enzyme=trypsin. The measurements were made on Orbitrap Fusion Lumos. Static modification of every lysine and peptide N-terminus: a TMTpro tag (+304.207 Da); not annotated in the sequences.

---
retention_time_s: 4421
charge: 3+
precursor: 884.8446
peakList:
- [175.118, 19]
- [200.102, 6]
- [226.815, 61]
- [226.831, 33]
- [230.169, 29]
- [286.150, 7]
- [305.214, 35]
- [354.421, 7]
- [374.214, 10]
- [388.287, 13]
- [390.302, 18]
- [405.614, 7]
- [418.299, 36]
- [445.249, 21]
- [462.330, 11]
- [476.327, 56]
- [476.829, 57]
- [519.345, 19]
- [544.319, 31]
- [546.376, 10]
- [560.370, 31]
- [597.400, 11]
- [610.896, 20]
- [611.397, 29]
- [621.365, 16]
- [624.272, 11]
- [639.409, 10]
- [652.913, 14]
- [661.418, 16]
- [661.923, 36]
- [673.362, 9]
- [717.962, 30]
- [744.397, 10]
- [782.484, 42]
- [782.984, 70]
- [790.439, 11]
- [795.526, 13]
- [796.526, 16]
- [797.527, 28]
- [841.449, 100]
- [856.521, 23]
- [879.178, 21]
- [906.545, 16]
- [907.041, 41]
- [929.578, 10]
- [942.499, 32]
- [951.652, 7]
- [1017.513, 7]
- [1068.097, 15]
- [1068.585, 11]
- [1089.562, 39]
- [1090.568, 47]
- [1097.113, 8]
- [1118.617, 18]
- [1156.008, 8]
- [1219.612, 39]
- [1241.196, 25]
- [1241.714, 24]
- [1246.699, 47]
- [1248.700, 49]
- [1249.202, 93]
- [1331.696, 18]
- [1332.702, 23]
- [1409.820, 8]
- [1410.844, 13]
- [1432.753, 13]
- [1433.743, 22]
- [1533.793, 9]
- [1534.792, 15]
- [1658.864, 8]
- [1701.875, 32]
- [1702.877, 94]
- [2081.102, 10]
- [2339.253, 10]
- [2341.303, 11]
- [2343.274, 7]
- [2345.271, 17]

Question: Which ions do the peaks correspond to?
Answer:
175.118  y1+ +R
374.214  y3+ +AQ
445.249  y4+ +A
544.319  y5+ +V
673.362  y6+ +E
744.397  y7+ +A
841.449  y8+ +P
942.499  y9+ +T
1089.562  y10+ +F
1331.696  y12+ +LE
1432.753  y13+ +T
1533.793  y14+ +T
1701.875  y16+ +PA
418.299  b1+ +L
519.345  b2+ +T
951.652  b3+ +K
476.327  b3++
560.370  b5++ +PA
610.896  b6++ +T
661.418  b7++ +T
717.962  b8++ +L
782.484  b9++ +E
906.545  b11++ +FT
286.150  y2-NH3+
652.913  b7-NH3++
390.302  a1+
879.178  parent-NH3+++
305.214  tag ion
476.829  b3++ 13C
611.397  b6++ 13C
782.984  b9++ 13C
1090.568  y10+ 13C
1332.702  y12+ 13C
1534.792  y14+ 13C

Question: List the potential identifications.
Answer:
  LTKPATTLEFTPAEVAAQR (prob. 99%)